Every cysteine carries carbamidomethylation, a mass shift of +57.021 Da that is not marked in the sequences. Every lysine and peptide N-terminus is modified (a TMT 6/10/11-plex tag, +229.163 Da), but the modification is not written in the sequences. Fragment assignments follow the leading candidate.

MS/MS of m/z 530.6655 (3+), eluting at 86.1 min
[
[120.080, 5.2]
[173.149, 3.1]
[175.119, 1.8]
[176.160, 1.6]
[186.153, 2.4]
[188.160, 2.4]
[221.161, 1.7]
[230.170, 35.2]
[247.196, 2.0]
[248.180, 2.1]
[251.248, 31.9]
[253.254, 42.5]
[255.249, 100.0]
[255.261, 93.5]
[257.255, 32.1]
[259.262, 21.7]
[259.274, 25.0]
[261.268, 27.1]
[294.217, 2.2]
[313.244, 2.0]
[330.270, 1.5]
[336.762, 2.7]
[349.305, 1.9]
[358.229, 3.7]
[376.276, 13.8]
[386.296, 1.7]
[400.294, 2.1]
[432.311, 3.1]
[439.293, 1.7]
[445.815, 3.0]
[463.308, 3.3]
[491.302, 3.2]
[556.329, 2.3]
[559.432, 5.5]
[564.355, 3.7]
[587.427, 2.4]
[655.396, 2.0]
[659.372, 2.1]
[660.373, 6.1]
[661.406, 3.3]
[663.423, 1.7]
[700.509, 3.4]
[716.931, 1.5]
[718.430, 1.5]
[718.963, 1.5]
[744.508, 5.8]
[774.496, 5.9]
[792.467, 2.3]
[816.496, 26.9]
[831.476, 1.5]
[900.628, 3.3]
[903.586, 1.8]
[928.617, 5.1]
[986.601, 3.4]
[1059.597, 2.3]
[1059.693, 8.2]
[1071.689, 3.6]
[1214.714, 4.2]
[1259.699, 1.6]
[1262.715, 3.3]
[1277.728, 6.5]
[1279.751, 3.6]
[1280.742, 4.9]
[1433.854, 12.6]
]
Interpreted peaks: {"cleaved tag": 230.170, "b3": 816.496, "y1": 376.276, "y5": 774.496, "a1": 559.432, "b7": 1214.714, "b5": 986.601, "y4": 661.406, "y2": 491.302, "b1": 587.427, "b1++": 294.217}
Match: KNDLGLDK
Match confidence: probable
Alternative assignments: none
Modified residues: only the fixed ones
Elemental formula: C62[13C]12H127N14[15N]3O20
Precursor error: -0.6 ppm
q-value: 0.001
Protein: Uncharacterized protein (MGAL_10B055462, A0A8B6GZE3)
Taxon: Mytilus galloprovincialis
Measured neutral mass: 1588.975 Da
Order not fixed by the main ion series: N2-D3

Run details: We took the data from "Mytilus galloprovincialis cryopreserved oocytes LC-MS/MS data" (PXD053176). Source species: Mytilus galloprovincialis. The digesting enzyme was trypsin. Mass spectrometer used: LTQ Orbitrap Elite.